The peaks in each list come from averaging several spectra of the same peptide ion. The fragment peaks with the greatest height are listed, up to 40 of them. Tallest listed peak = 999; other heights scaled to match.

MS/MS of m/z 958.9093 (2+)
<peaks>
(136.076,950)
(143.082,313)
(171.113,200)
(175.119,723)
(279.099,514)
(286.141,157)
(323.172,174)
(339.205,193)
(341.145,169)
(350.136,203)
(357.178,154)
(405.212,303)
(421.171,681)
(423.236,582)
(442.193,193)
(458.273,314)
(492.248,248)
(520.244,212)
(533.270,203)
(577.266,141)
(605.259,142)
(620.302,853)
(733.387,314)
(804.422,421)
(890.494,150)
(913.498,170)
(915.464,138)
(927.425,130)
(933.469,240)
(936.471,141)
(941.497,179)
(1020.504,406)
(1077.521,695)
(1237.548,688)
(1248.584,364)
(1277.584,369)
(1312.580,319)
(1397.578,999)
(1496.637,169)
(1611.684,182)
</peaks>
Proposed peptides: {"AAYDVC[+57.0215]C[+57.0215]GSEALSQTER": "firm"}
PTMs: carbamidomethylation on C6 and carbamidomethylation on C7 | Molecular formula: C76H121N23O31S2 | Share of listed intensity explained: 69% | Residues whose order the peaks leave open: T15-E16
Ion assignments: [(136.076, "imm Y"), (143.082, "b2"), (175.119, "y1"), (279.099, "internal YD"), (350.136, "internal AYD"), (405.212, "y3"), (421.171, "b4"), (492.248, "a5"), (520.244, "b5"), (533.270, "y4"), (620.302, "y5"), (733.387, "y6"), (804.422, "y7"), (915.464, "y8-18"), (933.469, "y8"), (1020.504, "y9"), (1077.521, "y10"), (1237.548, "y11"), (1397.578, "y12"), (1496.637, "y13"), (1611.684, "y14")]

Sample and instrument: Material from Escherichia coli was analysed. Fragmentation technique: HCD.